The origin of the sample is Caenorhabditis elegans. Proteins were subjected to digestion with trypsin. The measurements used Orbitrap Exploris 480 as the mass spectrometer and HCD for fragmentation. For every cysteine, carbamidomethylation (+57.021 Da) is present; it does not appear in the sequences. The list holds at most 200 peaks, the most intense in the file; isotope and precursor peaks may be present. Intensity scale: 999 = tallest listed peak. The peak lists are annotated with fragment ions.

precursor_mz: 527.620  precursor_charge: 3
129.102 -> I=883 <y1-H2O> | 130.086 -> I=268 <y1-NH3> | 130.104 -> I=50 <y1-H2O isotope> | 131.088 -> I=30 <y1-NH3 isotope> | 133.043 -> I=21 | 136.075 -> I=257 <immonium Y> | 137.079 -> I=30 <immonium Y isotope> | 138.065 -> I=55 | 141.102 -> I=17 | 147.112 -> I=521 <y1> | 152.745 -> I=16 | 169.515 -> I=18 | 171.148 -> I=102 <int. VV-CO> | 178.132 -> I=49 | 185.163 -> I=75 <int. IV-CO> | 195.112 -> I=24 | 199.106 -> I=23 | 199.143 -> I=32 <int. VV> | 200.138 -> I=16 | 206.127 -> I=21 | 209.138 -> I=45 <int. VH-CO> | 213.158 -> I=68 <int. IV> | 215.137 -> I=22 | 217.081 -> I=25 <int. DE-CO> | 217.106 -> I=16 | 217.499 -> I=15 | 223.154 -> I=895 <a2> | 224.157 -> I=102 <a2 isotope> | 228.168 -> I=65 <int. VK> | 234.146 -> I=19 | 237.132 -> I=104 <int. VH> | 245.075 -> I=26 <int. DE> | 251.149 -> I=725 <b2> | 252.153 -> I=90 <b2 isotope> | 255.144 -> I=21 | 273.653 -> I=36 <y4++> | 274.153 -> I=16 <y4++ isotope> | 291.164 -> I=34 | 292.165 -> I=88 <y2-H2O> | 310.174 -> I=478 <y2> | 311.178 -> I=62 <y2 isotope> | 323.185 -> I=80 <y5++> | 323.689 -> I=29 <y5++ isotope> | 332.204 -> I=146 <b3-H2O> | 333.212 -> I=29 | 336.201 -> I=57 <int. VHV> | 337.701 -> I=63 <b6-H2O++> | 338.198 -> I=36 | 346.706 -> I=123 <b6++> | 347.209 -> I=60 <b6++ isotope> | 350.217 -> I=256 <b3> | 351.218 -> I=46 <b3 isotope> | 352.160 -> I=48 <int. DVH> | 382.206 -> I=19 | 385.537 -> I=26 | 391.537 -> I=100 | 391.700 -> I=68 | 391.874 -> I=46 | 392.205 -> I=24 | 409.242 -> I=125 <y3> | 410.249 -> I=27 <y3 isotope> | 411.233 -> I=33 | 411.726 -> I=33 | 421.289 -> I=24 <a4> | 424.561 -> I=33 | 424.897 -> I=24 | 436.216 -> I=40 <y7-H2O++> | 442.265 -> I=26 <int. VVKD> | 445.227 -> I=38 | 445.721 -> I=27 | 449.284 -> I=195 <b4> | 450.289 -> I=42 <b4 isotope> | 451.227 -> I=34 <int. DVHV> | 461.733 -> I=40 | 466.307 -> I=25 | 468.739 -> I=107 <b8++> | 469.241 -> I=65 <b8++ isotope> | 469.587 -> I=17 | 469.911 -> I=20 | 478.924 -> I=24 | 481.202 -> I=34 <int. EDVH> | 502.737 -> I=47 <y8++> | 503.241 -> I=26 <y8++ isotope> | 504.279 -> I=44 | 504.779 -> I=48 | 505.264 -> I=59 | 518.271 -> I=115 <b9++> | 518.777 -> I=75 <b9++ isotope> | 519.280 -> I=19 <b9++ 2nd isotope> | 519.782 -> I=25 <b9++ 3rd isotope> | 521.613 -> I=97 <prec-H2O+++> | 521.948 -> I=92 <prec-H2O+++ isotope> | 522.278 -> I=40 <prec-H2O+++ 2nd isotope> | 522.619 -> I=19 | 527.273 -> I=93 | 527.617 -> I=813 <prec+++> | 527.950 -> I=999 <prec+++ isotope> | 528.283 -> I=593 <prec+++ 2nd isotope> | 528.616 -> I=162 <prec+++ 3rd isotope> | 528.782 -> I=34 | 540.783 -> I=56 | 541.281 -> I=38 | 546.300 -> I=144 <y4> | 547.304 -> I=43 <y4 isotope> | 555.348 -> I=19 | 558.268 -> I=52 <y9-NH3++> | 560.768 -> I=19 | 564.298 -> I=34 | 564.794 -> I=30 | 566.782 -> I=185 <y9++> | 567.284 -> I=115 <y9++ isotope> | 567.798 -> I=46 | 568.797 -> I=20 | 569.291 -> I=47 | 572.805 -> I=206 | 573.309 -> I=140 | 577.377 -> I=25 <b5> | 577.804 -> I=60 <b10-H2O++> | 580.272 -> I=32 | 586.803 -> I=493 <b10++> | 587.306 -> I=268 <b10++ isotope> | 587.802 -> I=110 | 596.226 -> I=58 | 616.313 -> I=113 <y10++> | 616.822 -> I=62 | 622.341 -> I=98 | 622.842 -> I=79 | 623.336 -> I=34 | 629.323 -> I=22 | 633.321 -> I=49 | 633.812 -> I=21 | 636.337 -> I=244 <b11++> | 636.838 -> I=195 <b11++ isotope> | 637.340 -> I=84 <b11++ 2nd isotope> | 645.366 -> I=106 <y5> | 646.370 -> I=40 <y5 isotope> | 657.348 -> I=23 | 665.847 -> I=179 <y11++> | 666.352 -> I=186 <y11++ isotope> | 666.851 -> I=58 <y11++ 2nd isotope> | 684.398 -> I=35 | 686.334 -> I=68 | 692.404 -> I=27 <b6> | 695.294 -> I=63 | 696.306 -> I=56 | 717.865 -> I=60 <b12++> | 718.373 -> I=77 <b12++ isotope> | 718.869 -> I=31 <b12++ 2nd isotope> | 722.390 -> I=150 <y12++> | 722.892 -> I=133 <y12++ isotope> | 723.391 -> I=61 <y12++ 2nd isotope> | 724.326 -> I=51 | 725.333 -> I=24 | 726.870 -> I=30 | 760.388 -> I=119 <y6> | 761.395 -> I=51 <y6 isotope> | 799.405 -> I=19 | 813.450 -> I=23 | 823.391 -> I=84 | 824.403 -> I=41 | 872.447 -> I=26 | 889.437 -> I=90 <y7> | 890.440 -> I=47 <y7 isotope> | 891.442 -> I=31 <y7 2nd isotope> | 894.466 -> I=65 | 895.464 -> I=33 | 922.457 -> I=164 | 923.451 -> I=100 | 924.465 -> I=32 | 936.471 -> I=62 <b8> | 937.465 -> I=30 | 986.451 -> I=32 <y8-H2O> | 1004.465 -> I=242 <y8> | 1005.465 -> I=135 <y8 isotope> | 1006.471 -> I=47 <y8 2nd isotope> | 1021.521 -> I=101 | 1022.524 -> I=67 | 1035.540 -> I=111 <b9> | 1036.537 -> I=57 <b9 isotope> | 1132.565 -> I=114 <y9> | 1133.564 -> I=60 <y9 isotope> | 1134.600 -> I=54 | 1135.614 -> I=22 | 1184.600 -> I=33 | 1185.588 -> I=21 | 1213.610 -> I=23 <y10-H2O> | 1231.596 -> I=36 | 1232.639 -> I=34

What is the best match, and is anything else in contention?
HIVVKDEDVHVYK
Confidence: 0.99

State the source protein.
Fatty acid synthase (fasn-1, P91871), residues 1601 to 1613.

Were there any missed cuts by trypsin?
Cleavage did not occur after K5; the total is 1.

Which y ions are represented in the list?
y1, y2, y3, y4, y5, y6, y7, y8, y9, y10, y11 and y12.

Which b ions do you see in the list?
b2, b3, b4, b5, b6, b8, b9, b10, b11 and b12.